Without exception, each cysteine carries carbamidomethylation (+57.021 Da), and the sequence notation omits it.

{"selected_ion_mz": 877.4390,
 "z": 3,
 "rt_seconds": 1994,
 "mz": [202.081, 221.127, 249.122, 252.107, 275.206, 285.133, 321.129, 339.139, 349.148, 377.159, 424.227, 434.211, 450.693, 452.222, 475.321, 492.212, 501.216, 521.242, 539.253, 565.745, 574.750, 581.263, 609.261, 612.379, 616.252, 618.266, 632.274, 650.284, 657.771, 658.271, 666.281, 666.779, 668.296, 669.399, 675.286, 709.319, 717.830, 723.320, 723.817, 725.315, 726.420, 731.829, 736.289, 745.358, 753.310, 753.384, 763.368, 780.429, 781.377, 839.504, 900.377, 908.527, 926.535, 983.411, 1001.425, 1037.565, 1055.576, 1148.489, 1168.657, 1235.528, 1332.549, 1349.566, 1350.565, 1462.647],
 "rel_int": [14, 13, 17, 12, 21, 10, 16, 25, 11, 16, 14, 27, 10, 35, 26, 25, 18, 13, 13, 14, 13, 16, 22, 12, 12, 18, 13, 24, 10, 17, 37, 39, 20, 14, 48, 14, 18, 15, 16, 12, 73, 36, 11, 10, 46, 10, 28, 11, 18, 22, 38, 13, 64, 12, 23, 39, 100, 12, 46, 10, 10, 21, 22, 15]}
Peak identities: int(SN) (202.081); int(FT-CO) (221.127); int(FT) (249.122); int(GGH) (252.107); y2 (275.206); int(HF) (285.133); int(GGHS) (339.139); int(FSN) (349.148); b6^2 (377.159); b7^2 (450.693); y4 (475.321); b8-H2O^2 (492.212); b8^2 (501.216); b9-H2O^2 (565.745); b9^2 (574.750); b10-H2O^2 (609.261); y5 (612.379); b5 (616.252); b10^2 (618.266); b11-H2O^2 (666.281); b11-NH3^2 (666.779); y6 (669.399); b11^2 (675.286); b12-NH3^2 (723.320); b12-NH3^2 13C (723.817); a6 (725.315); y7 (726.420); b12^2 (731.829); b6-NH3 (736.289); b6 (753.310); y20^3 (753.384); y8 (839.504); b7 (900.377); y9-H2O (908.527); y9 (926.535); b8-H2O (983.411); b8 (1001.425); y10-H2O (1037.565); y10 (1055.576); b9 (1148.489); y11 (1168.657); b10 (1235.528); b11-NH3 (1332.549); b11 (1349.566); b11 13C (1350.565); b12 (1462.647)
Shortlist:
- KEDNEHFTFSNLIESIGGHSIKK, 99%
Modifications: none
Explained intensity: 78%
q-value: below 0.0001
Organism: Flavobacterium johnsoniae
Residues the ladder does not order: K1-D3, N4-E5, S20-I21

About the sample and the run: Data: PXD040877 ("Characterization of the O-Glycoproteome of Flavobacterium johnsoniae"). organism=Flavobacterium johnsoniae UW101. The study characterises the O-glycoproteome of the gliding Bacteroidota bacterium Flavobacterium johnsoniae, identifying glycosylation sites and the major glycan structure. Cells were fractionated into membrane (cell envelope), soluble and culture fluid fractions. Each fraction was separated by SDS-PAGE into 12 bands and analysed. Conditions of this sample: strain: UW101; material: soluble fraction; extract: SDS-PAGE gel bands, trypsin digest. The sample was digested using trypsin. The mass spectrometer used for acquisition was Orbitrap Fusion Lumos.